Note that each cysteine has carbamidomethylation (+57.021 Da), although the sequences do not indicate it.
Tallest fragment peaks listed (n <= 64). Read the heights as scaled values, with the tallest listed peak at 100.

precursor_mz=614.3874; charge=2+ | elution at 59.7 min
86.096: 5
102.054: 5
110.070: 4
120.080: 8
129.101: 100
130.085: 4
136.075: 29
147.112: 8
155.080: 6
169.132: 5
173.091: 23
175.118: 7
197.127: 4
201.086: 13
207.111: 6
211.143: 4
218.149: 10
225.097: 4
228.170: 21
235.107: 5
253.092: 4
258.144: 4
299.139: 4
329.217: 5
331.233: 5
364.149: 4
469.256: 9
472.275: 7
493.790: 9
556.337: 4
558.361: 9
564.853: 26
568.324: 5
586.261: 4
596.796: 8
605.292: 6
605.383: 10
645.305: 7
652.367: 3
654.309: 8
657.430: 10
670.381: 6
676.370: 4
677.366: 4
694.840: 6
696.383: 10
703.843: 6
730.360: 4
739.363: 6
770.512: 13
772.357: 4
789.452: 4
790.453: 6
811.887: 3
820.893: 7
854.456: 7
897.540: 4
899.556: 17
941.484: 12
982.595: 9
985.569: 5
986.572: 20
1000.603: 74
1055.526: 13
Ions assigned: 86.096: immonium L/I; 102.054: immonium E; 129.101: y1-H2O; 130.085: y1-NH3; 147.112: y1; 211.143: b2-NH3; 218.149: y2; 228.170: b2; 329.217: b3; 331.233: y3; 472.275: int(KTEL); 556.337: y10-NH3++; 558.361: y5; 564.853: y10++; 605.383: p-H2O++; 657.430: y6; 770.512: y7; 897.540: b8; 899.556: y8; 982.595: y9-H2O; 1000.603: y9
Possible sequences:
1) VKTELVNLLAK 99%
PTMs: none
Calculated mass: 1226.7598 Da
Matched intensity: 52%
Bonds covered: 9 of 10
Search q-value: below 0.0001
Protein: ATP-dependent Clp protease proteolytic subunit (KIW84_042322, A0A9D4XE19)
Organism: Pisum sativum
Precursor neutral mass: 1226.760 Da
Order not fixed by the main ion series: N7-L8

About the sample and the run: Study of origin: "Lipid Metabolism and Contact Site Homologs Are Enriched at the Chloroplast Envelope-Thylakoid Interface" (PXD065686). The biological source of the sample is Lathyrus oleraceus. The sample: material: chloroplast membrane fraction; extract: sucrose gradient membrane fraction, in-gel tryptic digest. The protease used was trypsin. The experiment used Orbitrap Eclipse as its mass spectrometer.